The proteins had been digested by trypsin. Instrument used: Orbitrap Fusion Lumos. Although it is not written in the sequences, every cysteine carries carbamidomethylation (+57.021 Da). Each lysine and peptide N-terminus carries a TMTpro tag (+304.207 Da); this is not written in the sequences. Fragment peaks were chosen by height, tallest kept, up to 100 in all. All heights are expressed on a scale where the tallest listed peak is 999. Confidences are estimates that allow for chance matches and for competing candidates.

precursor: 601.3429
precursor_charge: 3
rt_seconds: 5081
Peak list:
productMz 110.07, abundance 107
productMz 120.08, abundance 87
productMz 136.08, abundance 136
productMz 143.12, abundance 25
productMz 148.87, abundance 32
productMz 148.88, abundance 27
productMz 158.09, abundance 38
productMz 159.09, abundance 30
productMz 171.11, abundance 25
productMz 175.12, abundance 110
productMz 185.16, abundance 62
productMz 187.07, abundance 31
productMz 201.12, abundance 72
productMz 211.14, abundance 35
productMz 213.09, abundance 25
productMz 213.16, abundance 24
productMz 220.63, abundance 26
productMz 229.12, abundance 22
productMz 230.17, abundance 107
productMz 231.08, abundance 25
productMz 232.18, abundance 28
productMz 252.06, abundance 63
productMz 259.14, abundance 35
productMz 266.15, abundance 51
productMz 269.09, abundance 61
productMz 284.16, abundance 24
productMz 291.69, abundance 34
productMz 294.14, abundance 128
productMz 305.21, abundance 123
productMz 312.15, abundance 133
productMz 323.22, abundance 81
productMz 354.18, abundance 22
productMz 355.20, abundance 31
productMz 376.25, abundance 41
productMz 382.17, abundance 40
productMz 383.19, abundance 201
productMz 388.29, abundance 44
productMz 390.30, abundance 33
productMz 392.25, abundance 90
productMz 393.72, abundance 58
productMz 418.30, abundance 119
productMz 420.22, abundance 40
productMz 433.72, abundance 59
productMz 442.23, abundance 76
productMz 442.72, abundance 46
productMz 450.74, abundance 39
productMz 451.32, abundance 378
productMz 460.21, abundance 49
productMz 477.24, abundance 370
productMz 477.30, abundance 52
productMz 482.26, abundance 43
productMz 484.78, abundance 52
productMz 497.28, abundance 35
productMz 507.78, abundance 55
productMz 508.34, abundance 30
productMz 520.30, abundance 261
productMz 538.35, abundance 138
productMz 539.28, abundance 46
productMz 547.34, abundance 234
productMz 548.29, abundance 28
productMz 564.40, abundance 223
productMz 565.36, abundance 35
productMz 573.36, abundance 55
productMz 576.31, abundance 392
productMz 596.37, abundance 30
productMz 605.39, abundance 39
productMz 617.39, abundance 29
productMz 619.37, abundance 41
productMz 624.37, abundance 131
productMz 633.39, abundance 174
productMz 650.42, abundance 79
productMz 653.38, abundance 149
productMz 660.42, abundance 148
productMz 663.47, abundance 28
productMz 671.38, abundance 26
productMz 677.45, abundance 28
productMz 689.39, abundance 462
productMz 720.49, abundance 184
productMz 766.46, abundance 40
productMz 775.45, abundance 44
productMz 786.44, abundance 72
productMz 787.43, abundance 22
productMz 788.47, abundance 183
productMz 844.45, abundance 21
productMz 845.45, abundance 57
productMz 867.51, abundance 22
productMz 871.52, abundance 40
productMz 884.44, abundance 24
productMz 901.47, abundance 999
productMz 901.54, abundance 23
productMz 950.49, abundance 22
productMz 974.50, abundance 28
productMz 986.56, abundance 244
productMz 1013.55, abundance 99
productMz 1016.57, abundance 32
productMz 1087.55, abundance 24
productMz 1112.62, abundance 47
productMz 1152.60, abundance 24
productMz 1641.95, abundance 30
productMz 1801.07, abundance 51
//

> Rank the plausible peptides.
SQIH[Oxidation]DIVLVGGSTR (prob. 0.90)

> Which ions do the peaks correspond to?
110.07,Imm-H
158.09,y1-NH3
175.12,y1
185.16,int IV-CO
201.12,int DI-CO
213.16,int IV
229.12,int DI
259.14,y2-NH3
269.09,int H[Oxidation]D
305.21,intact tag
382.17,int IH[Oxidation]D
392.25,b1
393.72,b4 2+
420.22,y4
442.23,b5-H2O 2+
442.72,b5-NH3 2+
460.21,y5-NH3
477.24,y5
507.78,b6 2+
520.30,b2
576.31,y6
605.39,a3
633.39,b3
671.38,y7-H2O
689.39,y7
786.44,b4
788.47,y8
884.44,b5-NH3
901.47,b5
901.54,y9
1016.57,y10
1152.60,y11-NH3

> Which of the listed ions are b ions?
b1, b2, b3, b4, b5 and b6.

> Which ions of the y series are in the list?
y1, y4, y5, y6, y7, y8, y9 and y10.

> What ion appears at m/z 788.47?
The peak at m/z 788.47 comes from y8, that is, the last 8 residues (VLVGGSTR), charge 1+.